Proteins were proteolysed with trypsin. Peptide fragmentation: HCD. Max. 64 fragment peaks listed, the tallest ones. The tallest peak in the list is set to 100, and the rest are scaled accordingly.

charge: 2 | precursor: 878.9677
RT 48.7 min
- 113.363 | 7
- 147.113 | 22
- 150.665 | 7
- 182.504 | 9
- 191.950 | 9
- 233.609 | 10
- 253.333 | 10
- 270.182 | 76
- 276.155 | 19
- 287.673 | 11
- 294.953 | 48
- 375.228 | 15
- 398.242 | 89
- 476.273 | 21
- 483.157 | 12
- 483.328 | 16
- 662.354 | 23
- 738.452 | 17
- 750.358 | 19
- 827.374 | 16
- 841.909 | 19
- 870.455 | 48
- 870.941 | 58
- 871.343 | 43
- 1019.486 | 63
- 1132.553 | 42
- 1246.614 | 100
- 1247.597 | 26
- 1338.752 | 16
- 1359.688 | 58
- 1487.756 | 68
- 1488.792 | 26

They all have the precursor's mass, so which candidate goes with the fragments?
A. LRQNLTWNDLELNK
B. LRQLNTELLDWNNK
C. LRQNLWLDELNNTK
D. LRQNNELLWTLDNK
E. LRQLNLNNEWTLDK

Answer: E (LRQLNLNNEWTLDK). Count of matched b and y ions: 4 for A, 5 for B, 4 for C, 3 for D and 9 for E.

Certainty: fairly high
Assignments:
- 1246.614: y10
- 1487.756: y12
- 1019.486: y8
- 1359.688: y11
- 870.455: precursor-NH3 2+
- 1132.553: y9
- 662.354: y5
- 147.113: y1
- 476.273: y4
- 375.228: y3